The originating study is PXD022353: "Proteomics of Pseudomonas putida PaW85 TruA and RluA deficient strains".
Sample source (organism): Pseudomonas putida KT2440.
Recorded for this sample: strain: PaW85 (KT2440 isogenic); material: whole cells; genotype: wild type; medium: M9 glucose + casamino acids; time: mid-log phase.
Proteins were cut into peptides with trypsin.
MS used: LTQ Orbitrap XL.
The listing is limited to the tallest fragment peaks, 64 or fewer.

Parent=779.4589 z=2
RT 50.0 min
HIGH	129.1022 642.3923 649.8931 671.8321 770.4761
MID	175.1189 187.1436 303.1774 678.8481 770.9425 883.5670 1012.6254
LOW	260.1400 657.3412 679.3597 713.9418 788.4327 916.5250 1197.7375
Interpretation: MKTGKELKPGTVLR
Confidence in the match: 35%
Could also be: MKTGKELKPGTVIR (30%); MKTGKEIKPGTVLR (30%)
These differ only by I and L, which have the same mass.
Neutral mass: 1556.903 Da
Peak identities under the best match: 175.1189 y1; 260.1400 b2; 642.3923 y6; 649.8931 y12++; 657.3412 b6-H2O; 713.9418 y13++; 770.4761 y7; 770.9425 parent-NH3++; 788.4327 b7; 883.5670 y8; 916.5250 b8; 1012.6254 y9; 1197.7375 y11